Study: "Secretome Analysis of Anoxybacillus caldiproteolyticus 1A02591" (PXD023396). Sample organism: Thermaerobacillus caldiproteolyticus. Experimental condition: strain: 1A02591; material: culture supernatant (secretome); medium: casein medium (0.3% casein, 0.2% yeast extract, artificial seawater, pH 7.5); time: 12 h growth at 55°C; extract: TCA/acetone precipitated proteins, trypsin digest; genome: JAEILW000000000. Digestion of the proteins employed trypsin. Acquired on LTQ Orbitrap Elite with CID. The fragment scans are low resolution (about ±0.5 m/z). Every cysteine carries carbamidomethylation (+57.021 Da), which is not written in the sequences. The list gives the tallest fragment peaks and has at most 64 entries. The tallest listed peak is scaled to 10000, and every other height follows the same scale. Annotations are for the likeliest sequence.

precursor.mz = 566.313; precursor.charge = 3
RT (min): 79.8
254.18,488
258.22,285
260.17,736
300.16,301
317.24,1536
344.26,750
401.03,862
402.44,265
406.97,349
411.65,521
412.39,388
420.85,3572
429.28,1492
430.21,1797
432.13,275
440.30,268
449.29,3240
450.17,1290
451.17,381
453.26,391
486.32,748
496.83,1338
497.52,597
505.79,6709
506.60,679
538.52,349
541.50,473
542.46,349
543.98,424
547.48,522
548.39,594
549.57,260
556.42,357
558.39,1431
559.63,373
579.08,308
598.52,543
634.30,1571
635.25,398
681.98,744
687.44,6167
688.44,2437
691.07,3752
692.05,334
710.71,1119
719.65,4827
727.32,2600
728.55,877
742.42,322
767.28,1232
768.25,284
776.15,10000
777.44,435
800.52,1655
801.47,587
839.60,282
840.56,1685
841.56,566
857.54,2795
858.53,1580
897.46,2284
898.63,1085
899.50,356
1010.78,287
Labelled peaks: y(2) = 260.17 | y(3) = 317.24 | y(4) = 430.21 | y(5) = 558.39 | y(6) = 687.44 | y(6)++ = 344.26 | y(7) = 800.52 | y(7)++ = 401.03 | y(8) = 857.54 | y(8)++ = 429.28 | b(2) = 254.18 | b(6) = 727.32 | b(7)++ = 420.85 | b(8) = 897.46 | b(8)++ = 449.29 | b(9)++ = 505.79 | b(11)++ = 634.30 | b(12)++ = 691.07 | b(13)++ = 719.65 | b(14)++ = 776.15 | b(9)-H2O++ = 496.83 | b(7) or y(8)-NH3 = 840.56 | y(6) isotope = 688.44 | y(7) isotope = 801.47 | y(8) isotope = 858.53 | b(8) isotope = 898.63
Candidate: RPNTEELGLEQLGIK
Match confidence: 99%
Theoretical neutral mass: 1695.9155 Da | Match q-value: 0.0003 | From protein: Dihydrolipoyl dehydrogenase (HNR31_000918, A0A7W0BXL3) | Observed mass: 1695.917 Da | Order taken from the database: R1-P2, N3-E6